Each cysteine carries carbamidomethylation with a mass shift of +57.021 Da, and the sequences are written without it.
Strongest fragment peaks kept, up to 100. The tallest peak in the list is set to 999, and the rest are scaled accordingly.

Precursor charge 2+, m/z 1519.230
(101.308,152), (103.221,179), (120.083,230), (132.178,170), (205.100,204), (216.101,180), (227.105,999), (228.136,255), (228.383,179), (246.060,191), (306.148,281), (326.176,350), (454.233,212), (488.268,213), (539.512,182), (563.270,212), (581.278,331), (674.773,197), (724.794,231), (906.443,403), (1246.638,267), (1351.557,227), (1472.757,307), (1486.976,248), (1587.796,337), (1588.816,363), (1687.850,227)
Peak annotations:
m/z 205.10: y1
m/z 306.15: y2
m/z 581.28: y4
m/z 906.44: y7
m/z 1351.56: y11
m/z 488.27: b4
m/z 1472.76: b13
m/z 1587.80: b14
m/z 563.27: y4-H2O
m/z 454.23: internal PEVQ
m/z 120.08: imm. F
Putative IDs:
  MISRTPEVTCVVVDVSQDDPEVQFTW (90%)
PTMs: only the fixed ones
Molecular formula: C132H205N33O45S2
Intensity explained: 40%
Observed mass: 3036.445 Da
Order not shown by the fragments: M1-R4, T5-V13, S16-D19, P20-V22, Q23-F24

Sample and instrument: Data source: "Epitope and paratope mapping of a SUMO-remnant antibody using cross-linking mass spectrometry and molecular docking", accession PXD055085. The sample analysed here came from Oryctolagus sp. 'Rabbit_OD'. Experimental condition: material: purified SUMO-remnant antibody; treatment: cross-linked with NQTGG peptide (DSS). Proteins were proteolysed with chymotrypsin.